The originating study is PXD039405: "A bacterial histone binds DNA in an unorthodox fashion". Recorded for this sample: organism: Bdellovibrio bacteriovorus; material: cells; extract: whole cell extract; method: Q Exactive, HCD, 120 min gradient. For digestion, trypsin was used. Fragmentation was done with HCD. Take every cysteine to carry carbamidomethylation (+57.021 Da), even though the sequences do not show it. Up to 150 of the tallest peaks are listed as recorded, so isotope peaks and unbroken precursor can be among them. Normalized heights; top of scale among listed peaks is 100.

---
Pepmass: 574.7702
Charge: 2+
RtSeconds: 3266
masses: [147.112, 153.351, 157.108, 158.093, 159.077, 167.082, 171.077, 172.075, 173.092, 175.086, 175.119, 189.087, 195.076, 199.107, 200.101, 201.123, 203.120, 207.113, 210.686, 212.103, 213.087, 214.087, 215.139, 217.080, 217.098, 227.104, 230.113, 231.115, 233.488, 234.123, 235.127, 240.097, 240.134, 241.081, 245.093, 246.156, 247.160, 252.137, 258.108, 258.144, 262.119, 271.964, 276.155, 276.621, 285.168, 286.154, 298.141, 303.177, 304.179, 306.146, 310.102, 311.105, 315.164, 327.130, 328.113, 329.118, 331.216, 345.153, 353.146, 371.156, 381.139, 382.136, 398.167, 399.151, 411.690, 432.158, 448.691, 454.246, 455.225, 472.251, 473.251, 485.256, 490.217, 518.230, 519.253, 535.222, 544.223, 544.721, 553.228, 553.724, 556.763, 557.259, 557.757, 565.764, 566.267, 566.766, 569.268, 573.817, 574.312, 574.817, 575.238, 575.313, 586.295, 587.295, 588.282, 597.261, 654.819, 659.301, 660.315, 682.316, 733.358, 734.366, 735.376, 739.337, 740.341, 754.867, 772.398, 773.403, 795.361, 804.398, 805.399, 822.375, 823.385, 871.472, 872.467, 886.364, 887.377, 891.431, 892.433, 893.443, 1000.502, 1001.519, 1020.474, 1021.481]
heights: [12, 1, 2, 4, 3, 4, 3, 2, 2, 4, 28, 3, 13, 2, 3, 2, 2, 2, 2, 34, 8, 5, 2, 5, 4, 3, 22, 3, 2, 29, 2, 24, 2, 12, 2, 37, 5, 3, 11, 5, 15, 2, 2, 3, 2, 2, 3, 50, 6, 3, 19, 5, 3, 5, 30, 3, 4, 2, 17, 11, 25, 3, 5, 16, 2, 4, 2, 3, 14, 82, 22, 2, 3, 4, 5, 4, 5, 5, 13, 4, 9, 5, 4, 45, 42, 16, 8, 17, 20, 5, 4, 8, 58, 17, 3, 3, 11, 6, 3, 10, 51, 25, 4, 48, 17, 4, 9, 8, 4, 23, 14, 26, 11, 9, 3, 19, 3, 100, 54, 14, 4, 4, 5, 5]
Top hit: QESAFNPEAR
Chance of being right: 99%
Modified residues: none
Formula: C48H73N15O18
Intensity explained: 62%
Bonds covered: 8 of 9
Stretches of unproven order: P7-E8
Peak identities:
  175.119 y1
  246.156 y2
  472.251 y4
  586.295 y5
  733.358 y6
  804.398 y7
  891.431 y8
  1020.474 y9
  258.108 b2
  157.108 y1-H2O
  158.093 y1-NH3
  455.225 y4-NH3
  569.268 y5-NH3
  240.097 b2-H2O
  241.081 b2-NH3
  327.130 b3-H2O
  328.113 b3-NH3
  398.167 b4-H2O
  399.151 b4-NH3
  886.364 b8-NH3
  230.113 a2
  565.764 prec-H2O(2+)
  159.077 int. SA
  189.087 int. ES-CO
  199.107 int. PE-CO
  212.103 int. NP
  217.080 int. ES
  227.104 int. PE
  234.123 int. FN-CO
  262.119 int. FN
  298.141 int. PEA
  306.146 int. SAF
  231.115 a2 isotope
  235.127 int. FN-CO isotope
  247.160 y2 isotope
  329.118 b3-NH3 isotope
  473.251 y4 isotope
  566.267 prec-H2O(2+) isotope
  566.766 prec-H2O(2+) 2nd isotope
  587.295 y5 isotope
  734.366 y6 isotope
  735.376 y6 2nd isotope
  805.399 y7 isotope
  892.433 y8 isotope
  893.443 y8 2nd isotope
  1021.481 y9 isotope